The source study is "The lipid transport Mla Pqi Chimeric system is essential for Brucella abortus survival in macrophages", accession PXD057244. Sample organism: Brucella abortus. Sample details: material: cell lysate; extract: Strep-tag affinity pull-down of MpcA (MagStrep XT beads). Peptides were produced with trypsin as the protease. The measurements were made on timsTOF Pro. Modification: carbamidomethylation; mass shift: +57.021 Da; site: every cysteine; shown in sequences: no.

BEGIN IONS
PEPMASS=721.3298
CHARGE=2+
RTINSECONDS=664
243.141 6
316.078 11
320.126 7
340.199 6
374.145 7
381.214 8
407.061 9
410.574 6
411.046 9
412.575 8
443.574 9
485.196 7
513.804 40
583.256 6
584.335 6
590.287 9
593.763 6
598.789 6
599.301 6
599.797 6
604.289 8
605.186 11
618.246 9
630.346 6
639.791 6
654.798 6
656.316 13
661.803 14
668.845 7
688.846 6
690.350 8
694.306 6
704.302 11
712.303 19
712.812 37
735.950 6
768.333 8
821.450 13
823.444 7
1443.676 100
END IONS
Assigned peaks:
374.145 b3
381.214 y3
590.287 y10-17^2+
598.789 y10^2+
712.812 precursor-17^2+
821.450 y7
Top hit: MNQSCPNKTSFK (prob. 90%)
Intensity explained: 17%; Backbone bonds with an ion: 4 of 11; From protein: 6,7-dimethyl-8-ribityllumazine synthase 2 (ribH2, P61711)